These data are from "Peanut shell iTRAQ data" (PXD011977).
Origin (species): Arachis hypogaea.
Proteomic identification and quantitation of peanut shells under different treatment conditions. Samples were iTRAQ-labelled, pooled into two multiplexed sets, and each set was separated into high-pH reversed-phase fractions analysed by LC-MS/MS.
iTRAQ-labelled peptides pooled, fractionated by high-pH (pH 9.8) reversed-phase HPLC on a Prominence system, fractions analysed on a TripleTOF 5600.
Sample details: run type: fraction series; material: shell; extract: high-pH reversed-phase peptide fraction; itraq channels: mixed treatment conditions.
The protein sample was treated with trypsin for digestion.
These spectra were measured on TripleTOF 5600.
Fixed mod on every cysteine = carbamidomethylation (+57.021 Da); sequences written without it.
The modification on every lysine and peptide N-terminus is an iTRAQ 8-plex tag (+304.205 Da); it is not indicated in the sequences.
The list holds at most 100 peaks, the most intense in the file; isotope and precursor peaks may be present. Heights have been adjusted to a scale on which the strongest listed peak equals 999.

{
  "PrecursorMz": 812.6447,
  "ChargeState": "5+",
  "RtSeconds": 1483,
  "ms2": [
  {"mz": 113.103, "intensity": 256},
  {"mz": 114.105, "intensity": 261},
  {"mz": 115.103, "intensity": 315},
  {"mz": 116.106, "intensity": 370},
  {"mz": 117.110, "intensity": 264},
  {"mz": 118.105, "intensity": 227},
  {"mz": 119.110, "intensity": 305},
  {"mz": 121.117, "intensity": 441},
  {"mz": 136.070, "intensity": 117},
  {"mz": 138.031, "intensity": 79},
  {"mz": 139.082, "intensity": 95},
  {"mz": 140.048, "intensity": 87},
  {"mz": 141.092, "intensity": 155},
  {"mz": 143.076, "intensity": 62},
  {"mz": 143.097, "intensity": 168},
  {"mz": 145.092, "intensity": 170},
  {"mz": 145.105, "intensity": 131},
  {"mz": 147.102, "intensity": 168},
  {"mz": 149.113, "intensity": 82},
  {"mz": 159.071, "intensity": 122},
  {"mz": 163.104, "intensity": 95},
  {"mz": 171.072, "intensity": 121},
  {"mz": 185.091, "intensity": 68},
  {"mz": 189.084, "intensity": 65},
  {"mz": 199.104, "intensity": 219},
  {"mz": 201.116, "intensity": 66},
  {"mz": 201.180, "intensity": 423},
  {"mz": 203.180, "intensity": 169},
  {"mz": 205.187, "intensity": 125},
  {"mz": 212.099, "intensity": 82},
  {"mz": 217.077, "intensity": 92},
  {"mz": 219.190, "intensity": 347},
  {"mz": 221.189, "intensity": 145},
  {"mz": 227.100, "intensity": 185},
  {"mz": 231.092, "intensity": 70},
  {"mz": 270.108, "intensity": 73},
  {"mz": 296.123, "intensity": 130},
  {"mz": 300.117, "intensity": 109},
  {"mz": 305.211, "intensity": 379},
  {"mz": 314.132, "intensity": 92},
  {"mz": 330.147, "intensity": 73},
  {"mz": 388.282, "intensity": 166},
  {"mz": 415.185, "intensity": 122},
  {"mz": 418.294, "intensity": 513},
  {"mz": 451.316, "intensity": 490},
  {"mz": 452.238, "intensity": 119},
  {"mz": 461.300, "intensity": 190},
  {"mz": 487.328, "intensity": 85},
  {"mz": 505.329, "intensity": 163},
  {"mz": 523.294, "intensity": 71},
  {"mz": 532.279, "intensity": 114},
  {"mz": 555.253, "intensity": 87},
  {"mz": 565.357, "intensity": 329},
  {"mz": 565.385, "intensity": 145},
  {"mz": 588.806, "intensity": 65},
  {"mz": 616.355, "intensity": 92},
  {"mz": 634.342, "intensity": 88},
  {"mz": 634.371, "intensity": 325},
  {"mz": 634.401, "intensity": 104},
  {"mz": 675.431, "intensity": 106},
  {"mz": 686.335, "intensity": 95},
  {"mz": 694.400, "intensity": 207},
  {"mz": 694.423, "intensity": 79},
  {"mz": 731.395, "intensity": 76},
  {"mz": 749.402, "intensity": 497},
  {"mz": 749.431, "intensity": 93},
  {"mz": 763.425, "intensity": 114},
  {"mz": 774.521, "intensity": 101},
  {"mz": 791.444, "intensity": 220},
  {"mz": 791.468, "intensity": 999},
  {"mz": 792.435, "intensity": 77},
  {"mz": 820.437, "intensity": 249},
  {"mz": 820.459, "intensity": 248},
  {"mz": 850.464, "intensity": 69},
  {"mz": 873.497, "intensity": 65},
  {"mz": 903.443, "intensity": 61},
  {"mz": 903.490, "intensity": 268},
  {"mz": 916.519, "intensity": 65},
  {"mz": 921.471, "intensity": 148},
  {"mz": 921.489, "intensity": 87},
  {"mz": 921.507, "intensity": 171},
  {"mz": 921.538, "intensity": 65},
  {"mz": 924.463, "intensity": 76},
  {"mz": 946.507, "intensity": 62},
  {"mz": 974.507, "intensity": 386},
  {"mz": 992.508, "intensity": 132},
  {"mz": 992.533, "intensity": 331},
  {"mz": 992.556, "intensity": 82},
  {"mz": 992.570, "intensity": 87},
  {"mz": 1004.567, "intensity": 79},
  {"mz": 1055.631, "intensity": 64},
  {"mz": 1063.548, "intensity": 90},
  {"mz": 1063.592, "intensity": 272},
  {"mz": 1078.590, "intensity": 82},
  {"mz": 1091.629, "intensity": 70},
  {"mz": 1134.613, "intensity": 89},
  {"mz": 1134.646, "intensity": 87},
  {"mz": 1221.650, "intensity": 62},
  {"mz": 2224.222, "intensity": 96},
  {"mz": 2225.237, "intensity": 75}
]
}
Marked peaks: [(451.316, "y1 +K"), (565.357, "y2 +N"), (694.400, "y3 +E"), (791.468, "y4 +P"), (418.294, "b1 +L"), (505.329, "b2 +S"), (634.371, "b3 +E"), (749.402, "b4 +N[+0.9840]"), (820.437, "b5 +A"), (921.489, "b6 +T"), (992.508, "b7 +A"), (1063.548, "b8 +A"), (1134.613, "b9 +A"), (1221.650, "b10 +S"), (452.238, "y5-NH3²⁺"), (487.328, "b2-H2O"), (616.355, "b3-H2O"), (731.395, "b4-H2O"), (903.490, "b6-H2O"), (974.507, "b7-H2O"), (792.435, "a5"), (415.185, "int PSET"), (675.431, "int EIK"), (305.211, "tag ion"), (113.103, "tag reporter"), (114.105, "tag reporter"), (115.103, "tag reporter"), (116.106, "tag reporter"), (117.110, "tag reporter"), (118.105, "tag reporter"), (119.110, "tag reporter"), (121.117, "tag reporter")]
Proposed peptide: LSEN[+0.9840]ATAAASTEVEIKPSETSAIASAEPENK - 90%
Monoisotopic mass: 4058.1311 Da | Error: +13.8 ppm | Matched intensity: 50% | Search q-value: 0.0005